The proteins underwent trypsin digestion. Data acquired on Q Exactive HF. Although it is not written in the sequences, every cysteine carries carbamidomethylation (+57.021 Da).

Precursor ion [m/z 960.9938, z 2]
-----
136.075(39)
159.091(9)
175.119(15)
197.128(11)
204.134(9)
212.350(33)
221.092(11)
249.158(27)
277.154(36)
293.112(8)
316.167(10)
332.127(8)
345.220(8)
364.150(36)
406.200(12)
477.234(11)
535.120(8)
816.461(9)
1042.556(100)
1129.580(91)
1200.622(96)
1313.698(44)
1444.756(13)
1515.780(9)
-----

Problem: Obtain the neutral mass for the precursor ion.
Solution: 1919.973 Da, obtained as 2 × (m/z − 1.00728).

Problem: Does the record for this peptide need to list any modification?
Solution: Negative.

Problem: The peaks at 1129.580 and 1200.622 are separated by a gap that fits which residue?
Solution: The observed gap, 71.042, agrees with the residue mass of alanine (A), 71.037.

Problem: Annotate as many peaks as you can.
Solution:
* 136.075 = imm Y
* 175.119 = y1
* 249.158 = a2
* 277.154 = b2
* 293.112 = int(YE)
* 316.167 = int(AML)
* 332.127 = int(EAM)
* 345.220 = y3
* 364.150 = int(YEA)
* 406.200 = b3
* 477.234 = b4
* 816.461 = y7
* 1042.556 = y9
* 1129.580 = y10
* 1200.622 = y11
* 1313.698 = y12
* 1444.756 = y13
* 1515.780 = y14

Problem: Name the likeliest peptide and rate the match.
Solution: IYEAMLASPETEQLGLR (99%)

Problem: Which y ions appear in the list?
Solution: y1, y3, y7, y9, y10, y11, y12, y13 and y14.

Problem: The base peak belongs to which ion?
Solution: What appears at m/z 1042.556 is y9, namely the last 9 residues (PETEQLGLR), charge 1+.